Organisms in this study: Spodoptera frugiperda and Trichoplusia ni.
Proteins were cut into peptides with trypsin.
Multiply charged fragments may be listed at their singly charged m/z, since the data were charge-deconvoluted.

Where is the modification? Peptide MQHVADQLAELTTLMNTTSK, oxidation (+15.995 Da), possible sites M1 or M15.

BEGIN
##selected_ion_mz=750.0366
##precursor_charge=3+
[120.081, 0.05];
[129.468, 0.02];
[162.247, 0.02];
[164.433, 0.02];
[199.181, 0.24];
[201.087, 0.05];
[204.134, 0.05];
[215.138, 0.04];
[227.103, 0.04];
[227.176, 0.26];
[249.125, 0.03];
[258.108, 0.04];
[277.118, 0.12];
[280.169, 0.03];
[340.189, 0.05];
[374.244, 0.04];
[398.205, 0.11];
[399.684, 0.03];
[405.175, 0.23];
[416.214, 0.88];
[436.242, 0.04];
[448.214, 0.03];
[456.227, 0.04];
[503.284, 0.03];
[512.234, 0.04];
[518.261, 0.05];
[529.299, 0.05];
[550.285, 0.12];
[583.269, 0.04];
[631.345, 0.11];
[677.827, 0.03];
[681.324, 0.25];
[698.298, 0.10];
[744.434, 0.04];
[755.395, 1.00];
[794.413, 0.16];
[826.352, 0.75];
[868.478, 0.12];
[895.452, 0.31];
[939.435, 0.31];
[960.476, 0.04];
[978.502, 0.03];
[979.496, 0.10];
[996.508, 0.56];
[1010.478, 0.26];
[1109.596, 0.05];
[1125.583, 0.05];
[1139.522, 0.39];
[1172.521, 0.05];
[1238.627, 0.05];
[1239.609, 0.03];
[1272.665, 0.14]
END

b7 at 826.352, y9 at 996.508 and b10 at 1139.522: consistent with M1, not with M15. M(+15.99)QHVADQLAELTTLMNTTSK, modified at M1.

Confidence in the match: secure
Assigned peaks:
internal AE 201.087
internal LT 215.138
y4 436.242
b4 512.234
y5 550.285
b5 583.269
y6 681.324
b6 698.298
y7 794.413
b7 826.352
y8 895.452
b8 939.435
y9-18 978.502
y9 996.508
b9 1010.478
y10 1109.596
b10 1139.522
y11 1238.627